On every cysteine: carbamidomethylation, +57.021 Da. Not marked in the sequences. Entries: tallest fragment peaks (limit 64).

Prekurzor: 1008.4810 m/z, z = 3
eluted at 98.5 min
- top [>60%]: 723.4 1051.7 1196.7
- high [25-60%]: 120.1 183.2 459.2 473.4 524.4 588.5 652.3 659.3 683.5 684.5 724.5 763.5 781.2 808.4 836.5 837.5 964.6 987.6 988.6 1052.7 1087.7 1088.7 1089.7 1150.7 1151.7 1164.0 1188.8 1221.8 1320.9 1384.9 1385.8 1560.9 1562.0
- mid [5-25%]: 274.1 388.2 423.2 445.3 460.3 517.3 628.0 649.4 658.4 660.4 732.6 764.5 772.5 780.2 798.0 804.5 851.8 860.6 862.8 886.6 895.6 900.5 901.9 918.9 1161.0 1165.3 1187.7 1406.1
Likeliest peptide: ICNAYDASYGVTNPIYAVSQLAQTTM[+15.9949]R
Conf.: confident
Calculated mass: 3022.4165 Da
Mass error: +1.6 ppm
Organism: Toxoplasma gondii
Order not fixed by the main ion series: I1-C2, Y5-A7, Y9-T12, P14-I15, T25-R27
Assigned peaks:
y3: 423.2
y4: 524.4
y5: 652.3
y6: 723.4
y7: 836.5
y8: 964.6
y9: 1051.7
y10: 1150.7
y11: 1221.8
y12: 1384.9
y14²⁺: 798.0
b2: 274.1
b3: 388.2
b4: 459.2
b7: 808.4
b8: 895.6
b12²⁺: 658.4
b16²⁺: 901.9
b11-H2O: 1196.7
y6 13C: 724.5
y9 13C: 1052.7
y10 13C: 1151.7
y12 13C: 1385.8

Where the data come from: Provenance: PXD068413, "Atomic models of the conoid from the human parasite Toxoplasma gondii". The sample under study is from Toxoplasma gondii. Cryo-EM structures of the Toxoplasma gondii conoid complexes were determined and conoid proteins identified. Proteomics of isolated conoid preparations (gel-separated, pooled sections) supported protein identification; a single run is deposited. Enzyme: trypsin. Which instrument? Orbitrap Eclipse. The fragment scans are low resolution (about ±0.5 m/z).